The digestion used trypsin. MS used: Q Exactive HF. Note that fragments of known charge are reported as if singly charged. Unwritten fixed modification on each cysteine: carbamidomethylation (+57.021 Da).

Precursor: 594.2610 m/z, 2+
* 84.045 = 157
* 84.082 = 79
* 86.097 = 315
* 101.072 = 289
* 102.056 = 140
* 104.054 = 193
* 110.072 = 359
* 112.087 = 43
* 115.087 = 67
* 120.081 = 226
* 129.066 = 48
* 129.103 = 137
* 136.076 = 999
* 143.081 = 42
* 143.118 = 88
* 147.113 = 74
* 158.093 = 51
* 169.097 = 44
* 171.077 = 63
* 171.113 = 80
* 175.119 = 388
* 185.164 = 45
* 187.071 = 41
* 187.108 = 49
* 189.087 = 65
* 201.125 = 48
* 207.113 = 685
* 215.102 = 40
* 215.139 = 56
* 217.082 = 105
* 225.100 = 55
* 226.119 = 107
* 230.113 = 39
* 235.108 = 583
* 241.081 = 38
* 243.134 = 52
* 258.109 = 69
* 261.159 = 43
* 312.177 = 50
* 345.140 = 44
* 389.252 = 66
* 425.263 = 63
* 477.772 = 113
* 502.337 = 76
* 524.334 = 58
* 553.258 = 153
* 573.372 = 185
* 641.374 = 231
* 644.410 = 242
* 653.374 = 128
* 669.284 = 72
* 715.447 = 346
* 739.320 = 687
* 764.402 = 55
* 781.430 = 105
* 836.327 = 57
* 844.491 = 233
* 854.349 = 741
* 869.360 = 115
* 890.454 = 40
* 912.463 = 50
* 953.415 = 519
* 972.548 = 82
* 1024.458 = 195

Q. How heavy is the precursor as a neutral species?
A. 1186.507 Da [(m/z − 1.00728) × 2].

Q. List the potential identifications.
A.
* YAVDGECFAR (near certain, 99%)

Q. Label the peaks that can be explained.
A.
84.045,immonium E-18
102.056,immonium E
112.087,immonium R-17
120.081,immonium F
136.076,immonium Y
143.118,AV-28 internal
158.093,y1-17
171.113,AV internal
175.119,y1
187.071,GE internal
187.108,VD-28 internal
207.113,a2
215.102,VD internal
235.108,b2
553.258,y4
739.320,y6
854.349,y7
953.415,y8
1024.458,y9

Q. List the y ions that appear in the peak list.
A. y1, y4, y6, y7, y8 and y9.